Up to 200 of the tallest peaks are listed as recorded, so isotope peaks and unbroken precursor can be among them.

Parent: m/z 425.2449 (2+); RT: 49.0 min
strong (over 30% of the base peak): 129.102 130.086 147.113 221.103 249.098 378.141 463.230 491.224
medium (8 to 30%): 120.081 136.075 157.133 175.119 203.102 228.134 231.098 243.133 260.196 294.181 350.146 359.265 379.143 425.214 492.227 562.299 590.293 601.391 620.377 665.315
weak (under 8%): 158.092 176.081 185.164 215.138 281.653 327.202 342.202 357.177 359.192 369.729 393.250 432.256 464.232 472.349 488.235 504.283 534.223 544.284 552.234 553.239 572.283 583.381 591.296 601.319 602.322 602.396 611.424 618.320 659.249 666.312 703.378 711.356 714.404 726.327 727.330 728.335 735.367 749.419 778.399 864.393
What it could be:
- [-17.0265]-QHEIVLK - high, 99%
PTMs: cyclisation to pyroglutamate on the N-terminus
Calculated monoisotopic mass: 848.4756 Da
Precursor error: -0.4 ppm
Intensity explained: 73%
Bond coverage: 6 of 6
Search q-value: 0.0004
From protein: Nuclear pore complex protein Nup133 (NUP133, Q8WUM0)
Location: 781-787
Observed mass: 848.475 Da
Order not shown by the fragments: none
Peak identities:
147.113  y1
260.196  y2
359.265  y3
472.349  y4
601.391  y5
369.729  y6^2
249.098  b2
378.141  b3
491.224  b4
590.293  b5
703.378  b6
129.102  y1-H2O
130.086  y1-NH3
583.381  y5-H2O
572.283  b5-H2O
221.103  a2
350.146  a3
463.230  a4
562.299  a5
215.138  int. EI-CO
243.133  int. EI
342.202  int. EIV
379.143  b3+i
464.232  a4+i
492.227  b4+i
591.296  b5+i
602.396  y5+i

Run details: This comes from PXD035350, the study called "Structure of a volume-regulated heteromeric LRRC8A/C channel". Organisms in this study: Homo sapiens and Mus musculus. The proteins were cleaved with trypsin. The instrument used was Orbitrap Exploris 480.